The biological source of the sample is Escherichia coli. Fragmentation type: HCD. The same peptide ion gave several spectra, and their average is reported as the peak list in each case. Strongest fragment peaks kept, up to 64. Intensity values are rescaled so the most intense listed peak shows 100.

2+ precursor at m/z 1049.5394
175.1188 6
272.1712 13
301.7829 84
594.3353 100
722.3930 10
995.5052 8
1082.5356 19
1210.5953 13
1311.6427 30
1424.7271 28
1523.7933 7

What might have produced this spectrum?
FGLEQVLTQSSWQPPQPR (high)

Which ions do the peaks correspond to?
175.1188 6 y1
272.1712 13 y2
301.7829 84 unknown
594.3353 100 y5
722.3930 10 y6
995.5052 8 y8
1082.5356 19 y9
1210.5953 13 y10
1311.6427 30 y11
1424.7271 28 y12
1523.7933 7 y13

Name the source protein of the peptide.
Bifunctional uridylyltransferase/uridylyl-removing enzyme (glnD, P27249), residues 772 to 789.